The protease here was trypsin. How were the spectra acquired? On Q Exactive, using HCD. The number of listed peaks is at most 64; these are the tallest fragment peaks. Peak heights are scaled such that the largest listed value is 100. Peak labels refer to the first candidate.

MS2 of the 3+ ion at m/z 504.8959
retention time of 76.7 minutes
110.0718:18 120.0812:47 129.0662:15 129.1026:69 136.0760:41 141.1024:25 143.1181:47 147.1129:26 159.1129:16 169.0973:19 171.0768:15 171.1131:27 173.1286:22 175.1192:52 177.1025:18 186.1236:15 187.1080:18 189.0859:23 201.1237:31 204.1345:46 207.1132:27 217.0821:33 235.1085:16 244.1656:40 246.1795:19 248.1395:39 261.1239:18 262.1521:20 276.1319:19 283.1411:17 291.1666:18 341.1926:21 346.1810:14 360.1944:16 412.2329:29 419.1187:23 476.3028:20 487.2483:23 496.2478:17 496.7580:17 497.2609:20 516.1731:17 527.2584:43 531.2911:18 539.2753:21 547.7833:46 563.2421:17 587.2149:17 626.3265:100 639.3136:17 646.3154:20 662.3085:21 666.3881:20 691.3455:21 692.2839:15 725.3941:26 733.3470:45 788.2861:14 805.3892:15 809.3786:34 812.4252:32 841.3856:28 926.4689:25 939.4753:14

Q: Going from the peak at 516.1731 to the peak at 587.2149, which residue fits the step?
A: Gap: 71.0418 | Match: alanine (A) | Residue mass: 71.0371

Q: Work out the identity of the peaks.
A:
mz,ion
110.0718,Imm-H
129.1026,y1-H2O+
147.1129,y1+
186.1236,y2-H2O+
187.1080,y2-NH3+
204.1345,y2+
283.1411,internal PAN
341.1926,y3+
412.2329,y4+
419.1187,b4+
516.1731,b5+
527.2584,y5+
539.2753,y11-NH3++
547.7833,y11++
587.2149,b6+
626.3265,y6+
725.3941,y7+
788.2861,b8+
812.4252,y8+
926.4689,y9+

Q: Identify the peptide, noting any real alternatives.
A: MGDDPANSVVDAHGK
Confidence: 0.99